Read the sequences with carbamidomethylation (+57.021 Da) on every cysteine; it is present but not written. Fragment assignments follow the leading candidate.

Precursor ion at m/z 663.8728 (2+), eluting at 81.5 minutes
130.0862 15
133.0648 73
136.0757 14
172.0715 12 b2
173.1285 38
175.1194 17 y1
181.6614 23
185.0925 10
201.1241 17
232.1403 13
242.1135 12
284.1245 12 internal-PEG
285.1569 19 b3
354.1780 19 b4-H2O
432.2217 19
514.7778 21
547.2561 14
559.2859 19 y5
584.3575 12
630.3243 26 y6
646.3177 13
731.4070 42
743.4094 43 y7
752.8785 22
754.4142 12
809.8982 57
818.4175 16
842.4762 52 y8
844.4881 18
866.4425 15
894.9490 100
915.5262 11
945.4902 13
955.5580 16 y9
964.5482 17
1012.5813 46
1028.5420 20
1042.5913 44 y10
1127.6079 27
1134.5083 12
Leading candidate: NGLSIVIAPEGTR (0.99)
Formula: C57H99N17O19
Error: +0.6 ppm
Share of listed intensity explained: 28%
Taxon: Mycobacterium tuberculosis
Neutral mass: 1325.731 Da
Residues whose order the peaks leave open: N1-G2, P9-T12
Probably co-isolated: TVDPAISVAALDR (2+, m/z 664.37): 201.12 is b2; 731.41 is y7; 844.49 is y8; 915.53 is y9; 1012.58 is y10; 1127.61 is y11

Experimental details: The material is from Mycobacterium tuberculosis H37Rv. Enzyme used for proteolysis: trypsin. What were the spectra measured on? Orbitrap Eclipse.